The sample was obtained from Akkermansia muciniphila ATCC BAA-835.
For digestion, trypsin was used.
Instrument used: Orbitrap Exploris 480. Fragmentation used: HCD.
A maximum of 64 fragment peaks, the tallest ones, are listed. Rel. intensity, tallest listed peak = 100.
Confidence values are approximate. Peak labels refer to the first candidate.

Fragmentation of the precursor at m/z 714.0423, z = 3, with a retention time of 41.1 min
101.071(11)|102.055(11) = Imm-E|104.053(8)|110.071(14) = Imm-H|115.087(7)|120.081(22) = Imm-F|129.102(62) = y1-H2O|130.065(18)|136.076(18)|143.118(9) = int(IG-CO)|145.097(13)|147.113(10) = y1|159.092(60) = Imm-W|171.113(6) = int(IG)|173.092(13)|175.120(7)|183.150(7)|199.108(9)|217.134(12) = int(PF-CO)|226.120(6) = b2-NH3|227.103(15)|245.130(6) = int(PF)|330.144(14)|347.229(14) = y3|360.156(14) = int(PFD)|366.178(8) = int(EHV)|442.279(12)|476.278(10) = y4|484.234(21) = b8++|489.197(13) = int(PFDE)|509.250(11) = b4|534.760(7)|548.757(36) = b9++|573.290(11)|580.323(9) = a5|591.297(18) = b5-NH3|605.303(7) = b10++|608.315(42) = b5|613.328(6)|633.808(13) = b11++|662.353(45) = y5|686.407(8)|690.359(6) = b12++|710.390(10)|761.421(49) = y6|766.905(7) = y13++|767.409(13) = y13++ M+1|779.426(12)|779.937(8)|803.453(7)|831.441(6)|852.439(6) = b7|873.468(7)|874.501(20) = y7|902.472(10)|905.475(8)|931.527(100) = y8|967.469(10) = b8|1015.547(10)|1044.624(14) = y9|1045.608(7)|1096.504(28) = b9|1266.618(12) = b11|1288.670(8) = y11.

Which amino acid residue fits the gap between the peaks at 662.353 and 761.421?
The spacing comes out at 99.068. That corresponds to valine (V), residue mass 99.068.

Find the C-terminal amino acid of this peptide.
The residue is lysine (K).

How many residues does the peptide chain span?
The peptide is 18 residues long.

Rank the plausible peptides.
NKEHVPFDEIGIVWESIK
ID confidence: very high
Close rivals: none

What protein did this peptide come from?
PA14 domain-containing protein (Amuc_1246, B2URI6), residues 398 to 415.